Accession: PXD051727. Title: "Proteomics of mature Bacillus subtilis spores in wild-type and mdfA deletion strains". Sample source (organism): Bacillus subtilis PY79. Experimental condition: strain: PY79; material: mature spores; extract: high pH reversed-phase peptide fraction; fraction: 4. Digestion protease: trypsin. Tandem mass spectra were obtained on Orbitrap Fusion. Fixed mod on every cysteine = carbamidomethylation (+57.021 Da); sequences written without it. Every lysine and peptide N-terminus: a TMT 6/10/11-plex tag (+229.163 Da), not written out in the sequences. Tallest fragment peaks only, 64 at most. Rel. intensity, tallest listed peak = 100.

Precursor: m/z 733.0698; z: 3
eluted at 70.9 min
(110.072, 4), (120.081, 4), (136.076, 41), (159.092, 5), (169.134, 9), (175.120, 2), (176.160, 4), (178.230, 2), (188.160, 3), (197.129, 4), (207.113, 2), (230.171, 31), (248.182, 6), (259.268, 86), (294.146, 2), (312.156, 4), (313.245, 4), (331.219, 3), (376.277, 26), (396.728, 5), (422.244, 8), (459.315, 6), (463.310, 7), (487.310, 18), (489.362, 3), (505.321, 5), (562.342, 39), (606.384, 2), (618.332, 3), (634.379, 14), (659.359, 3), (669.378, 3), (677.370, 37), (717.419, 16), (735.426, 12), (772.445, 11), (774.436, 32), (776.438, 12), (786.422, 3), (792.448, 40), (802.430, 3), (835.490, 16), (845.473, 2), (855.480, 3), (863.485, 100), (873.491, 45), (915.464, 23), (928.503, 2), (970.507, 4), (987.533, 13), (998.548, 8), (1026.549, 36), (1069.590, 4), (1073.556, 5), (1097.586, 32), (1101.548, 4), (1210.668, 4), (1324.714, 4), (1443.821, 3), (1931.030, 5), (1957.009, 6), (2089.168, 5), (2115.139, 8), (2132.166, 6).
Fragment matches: 863.485 = b7, 873.491 = y6, 136.076 = immonium Y, 792.448 = b6, 562.342 = y3, 677.370 = y4, 1026.549 = b8, 1097.586 = b9, 774.436 = b6-H2O, 230.171 = tag ion, 376.277 = y1, 487.310 = b3, 835.490 = a7, 717.419 = b5-H2O, 634.379 = b4, 987.533 = y7, 776.438 = y5, 735.426 = b5, 169.134 = int. PV-CO, 998.548 = a8, 459.315 = a3, 505.321 = y2, 120.081 = immonium F, 1069.590 = a9, 312.156 = int. PVN[Deamidated], 1210.668 = b10, 1324.714 = b11, 970.507 = y7-NH3, 197.129 = int. PV, 659.359 = y4-H2O, 855.480 = y6-H2O, 331.219 = b1, 845.473 = b7-H2O, 606.384 = a4
Candidates, best first:
1. TGVFTGAYAINPVN[Deamidated]GEK | near certain
Calculated monoisotopic mass: 2196.1832 Da | Error: +2.0 ppm | Explained intensity: 73% | Bond coverage: 15 of 16 | Source protein: Leucine--tRNA ligase (leuS, P36430) | Organism: Bacillus subtilis | Order taken from the database: G2-V3